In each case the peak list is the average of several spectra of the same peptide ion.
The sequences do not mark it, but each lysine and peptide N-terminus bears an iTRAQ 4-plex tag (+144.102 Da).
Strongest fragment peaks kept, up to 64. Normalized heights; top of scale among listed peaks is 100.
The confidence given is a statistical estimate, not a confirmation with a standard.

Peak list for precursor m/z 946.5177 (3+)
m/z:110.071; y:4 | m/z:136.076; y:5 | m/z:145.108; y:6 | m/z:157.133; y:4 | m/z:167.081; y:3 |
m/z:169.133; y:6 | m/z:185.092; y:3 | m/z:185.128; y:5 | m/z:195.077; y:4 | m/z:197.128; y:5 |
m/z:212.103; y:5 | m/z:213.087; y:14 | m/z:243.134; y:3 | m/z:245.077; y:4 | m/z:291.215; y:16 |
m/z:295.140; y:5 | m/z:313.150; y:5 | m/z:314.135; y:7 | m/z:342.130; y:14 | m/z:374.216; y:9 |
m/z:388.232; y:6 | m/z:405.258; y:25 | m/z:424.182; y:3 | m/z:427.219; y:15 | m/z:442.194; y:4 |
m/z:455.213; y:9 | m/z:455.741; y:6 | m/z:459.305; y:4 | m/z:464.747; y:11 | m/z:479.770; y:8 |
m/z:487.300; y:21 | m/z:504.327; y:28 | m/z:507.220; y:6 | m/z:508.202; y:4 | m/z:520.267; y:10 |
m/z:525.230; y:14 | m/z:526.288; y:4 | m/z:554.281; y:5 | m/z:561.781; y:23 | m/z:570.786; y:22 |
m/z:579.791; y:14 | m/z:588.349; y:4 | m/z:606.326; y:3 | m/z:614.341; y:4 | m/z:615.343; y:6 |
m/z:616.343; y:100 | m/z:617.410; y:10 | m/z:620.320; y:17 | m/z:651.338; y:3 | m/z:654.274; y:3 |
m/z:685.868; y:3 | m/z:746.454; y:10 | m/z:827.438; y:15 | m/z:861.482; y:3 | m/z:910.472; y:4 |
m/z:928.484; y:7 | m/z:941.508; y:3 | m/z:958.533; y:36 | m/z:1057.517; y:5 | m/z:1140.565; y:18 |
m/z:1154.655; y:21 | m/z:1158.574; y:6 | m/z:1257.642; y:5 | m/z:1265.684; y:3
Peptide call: TQIEPNTETVIAIEPVPDEIVNK
Confidence: firm
Modifications: only the fixed ones; Chemical formula: C120[13C]6H209N29[15N]2O42; Monoisotopic mass: 2836.5313 Da; Residues whose order the peaks leave open: T1-Q2, P5-N6, E8-T9, I11-E14, P15-V16
Explained peaks: 616.343 -> b4; 958.533 -> y7; 504.327 -> y3; 405.258 -> y2; 487.300 -> b3; 1154.655 -> y9; 1140.565 -> b9-H2O; 291.215 -> y1; 827.438 -> b6; 213.087 -> int PD; 342.130 -> int PDE; 617.410 -> y4; 746.454 -> y5; 455.213 -> int PDEI; 374.216 -> b2; 479.770 -> y7^2; 928.484 -> b7; 1158.574 -> b9; 169.133 -> int PV-CO; 145.108 -> cleaved tag; 388.232 -> y2-NH3; 185.128 -> int IA; 313.150 -> int PNT; 197.128 -> int PV; 554.281 -> int PDEIV; 212.103 -> int PN; 295.140 -> int PNT-H2O; 1257.642 -> b10; 459.305 -> a3; 910.472 -> b7-H2O; 157.133 -> int IA-CO; 245.077 -> int DE; 588.349 -> a4; 442.194 -> int EPNT; 243.134 -> int IE; 651.338 -> int PVPDEI; 185.092 -> int PD-CO; 1265.684 -> y10-H2O; 861.482 -> y6; 941.508 -> y7-NH3

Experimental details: The analysed material came from Plasmodium falciparum. Ions fragmented via HCD.